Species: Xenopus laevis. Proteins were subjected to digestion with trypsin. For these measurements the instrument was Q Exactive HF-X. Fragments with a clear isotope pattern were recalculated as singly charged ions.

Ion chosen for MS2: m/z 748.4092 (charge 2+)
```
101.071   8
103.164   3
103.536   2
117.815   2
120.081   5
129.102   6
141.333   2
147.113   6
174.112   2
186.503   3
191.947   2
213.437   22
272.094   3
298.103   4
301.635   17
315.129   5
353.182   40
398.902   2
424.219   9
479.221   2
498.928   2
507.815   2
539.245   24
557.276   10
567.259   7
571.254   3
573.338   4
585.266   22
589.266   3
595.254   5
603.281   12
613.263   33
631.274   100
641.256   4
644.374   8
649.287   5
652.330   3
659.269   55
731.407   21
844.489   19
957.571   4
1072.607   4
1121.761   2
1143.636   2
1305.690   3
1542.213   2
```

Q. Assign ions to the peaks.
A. 101.071 (imm. Q); 129.102 (y1-H2O); 147.113 (y1); 315.129 (internal-QAD); 353.182 (b3); 424.219 (b4); 539.245 (b5); 573.338 (y5); 644.374 (y6); 652.330 (b6); 731.407 (y7); 844.489 (y8); 957.571 (y9); 1072.607 (y10); 1143.636 (y11)

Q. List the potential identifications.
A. [-17.0265]-QLQADILSAAQNLK, probability 0.99

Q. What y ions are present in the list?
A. y1, y5, y6, y7, y8, y9, y10 and y11.

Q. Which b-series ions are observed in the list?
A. b3, b4, b5 and b6.